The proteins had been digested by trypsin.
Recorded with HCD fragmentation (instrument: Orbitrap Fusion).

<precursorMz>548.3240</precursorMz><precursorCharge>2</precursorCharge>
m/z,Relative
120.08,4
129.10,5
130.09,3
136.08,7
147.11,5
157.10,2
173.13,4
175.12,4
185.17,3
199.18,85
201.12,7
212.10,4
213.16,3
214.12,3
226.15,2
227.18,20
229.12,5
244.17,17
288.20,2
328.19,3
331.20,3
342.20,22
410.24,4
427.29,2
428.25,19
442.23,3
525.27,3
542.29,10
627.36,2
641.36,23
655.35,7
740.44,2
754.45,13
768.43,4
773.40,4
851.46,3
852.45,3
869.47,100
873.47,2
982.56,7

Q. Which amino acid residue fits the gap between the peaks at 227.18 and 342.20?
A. The spacing comes out at 115.02. That corresponds to aspartate (D), residue mass 115.03.

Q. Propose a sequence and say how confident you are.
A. LIDIVNPSPK
Confidence: 0.99

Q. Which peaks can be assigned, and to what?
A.
| m/z | ion |
|---|---|
| 147.11 | y1+ |
| 244.17 | y2+ |
| 331.20 | y3+ |
| 428.25 | y4+ |
| 542.29 | y5+ |
| 641.36 | y6+ |
| 754.45 | y7+ |
| 869.47 | y8+ |
| 982.56 | y9+ |
| 227.18 | b2+ |
| 342.20 | b3+ |
| 129.10 | y1-H2O+ |
| 130.09 | y1-NH3+ |
| 226.15 | y2-H2O+ |
| 410.24 | y4-H2O+ |
| 525.27 | y5-NH3+ |
| 851.46 | y8-H2O+ |
| 852.45 | y8-NH3+ |
| 199.18 | a2+ |
| 185.17 | int(IV-CO) |
| 201.12 | int(ID-CO) |
| 212.10 | int(NP) |
| 213.16 | int(IV) |
| 214.12 | int(VN) |
| 229.12 | int(ID) |
| 328.19 | int(DIV) |
| 442.23 | int(DIVN) |

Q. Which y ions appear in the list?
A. y1, y2, y3, y4, y5, y6, y7, y8 and y9.

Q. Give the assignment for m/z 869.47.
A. m/z 869.47 = y8+; the last 8 residues (DIVNPSPK), charge 1+.

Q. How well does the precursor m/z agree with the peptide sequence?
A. The error is -0.1 ppm, given a calculated m/z of 548.3241.

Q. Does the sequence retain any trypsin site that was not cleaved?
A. No.